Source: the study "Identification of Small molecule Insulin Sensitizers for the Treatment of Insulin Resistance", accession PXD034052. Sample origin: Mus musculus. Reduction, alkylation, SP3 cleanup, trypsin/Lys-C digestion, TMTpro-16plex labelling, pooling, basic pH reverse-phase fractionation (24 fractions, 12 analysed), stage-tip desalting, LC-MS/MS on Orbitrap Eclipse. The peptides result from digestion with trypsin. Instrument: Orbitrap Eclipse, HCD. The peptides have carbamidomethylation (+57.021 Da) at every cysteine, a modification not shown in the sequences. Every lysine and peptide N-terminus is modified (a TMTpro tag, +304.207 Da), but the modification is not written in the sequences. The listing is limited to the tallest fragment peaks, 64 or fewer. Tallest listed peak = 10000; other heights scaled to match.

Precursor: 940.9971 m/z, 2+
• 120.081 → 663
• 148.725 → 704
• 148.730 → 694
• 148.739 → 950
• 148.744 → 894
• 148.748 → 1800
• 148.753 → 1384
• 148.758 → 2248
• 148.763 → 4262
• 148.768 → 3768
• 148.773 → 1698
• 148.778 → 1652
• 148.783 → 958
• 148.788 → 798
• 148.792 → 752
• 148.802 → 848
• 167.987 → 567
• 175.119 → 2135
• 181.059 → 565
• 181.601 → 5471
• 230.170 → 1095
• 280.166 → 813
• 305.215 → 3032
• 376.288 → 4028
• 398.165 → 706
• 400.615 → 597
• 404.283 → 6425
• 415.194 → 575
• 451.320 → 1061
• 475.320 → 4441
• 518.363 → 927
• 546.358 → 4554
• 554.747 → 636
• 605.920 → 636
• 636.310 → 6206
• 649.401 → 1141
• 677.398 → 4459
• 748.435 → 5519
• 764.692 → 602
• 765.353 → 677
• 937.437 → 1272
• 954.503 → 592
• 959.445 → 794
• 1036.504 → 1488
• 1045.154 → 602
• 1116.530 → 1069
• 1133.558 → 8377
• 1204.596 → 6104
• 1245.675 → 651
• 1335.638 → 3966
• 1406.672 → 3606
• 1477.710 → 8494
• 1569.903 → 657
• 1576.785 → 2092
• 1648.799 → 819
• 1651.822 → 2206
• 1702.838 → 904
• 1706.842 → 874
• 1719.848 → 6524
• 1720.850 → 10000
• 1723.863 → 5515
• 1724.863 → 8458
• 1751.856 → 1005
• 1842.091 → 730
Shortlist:
- VAAMAPVTAEGFQER 99%
Chemical formula: C76[13C]7H134N20[15N]2O25S; Precursor error: +0.5 ppm; Explained intensity: 51%; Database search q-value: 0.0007; Precursor neutral mass: 1879.980 Da
Assigned peaks: 175.119 = y1 | 636.310 = y5 | 765.353 = y6 | 937.437 = y8 | 1036.504 = y9 | 1133.558 = y10 | 1204.596 = y11 | 1335.638 = y12 | 1406.672 = y13 | 1477.710 = y14 | 404.283 = b1 | 475.320 = b2 | 546.358 = b3 | 677.398 = b4 | 748.435 = b5 | 1245.675 = b10 | 415.194 = y3-NH3 | 1116.530 = y10-NH3 | 376.288 = a1 | 518.363 = a3 | 649.401 = a4 | 120.081 = imm(F) | 305.215 = intact tag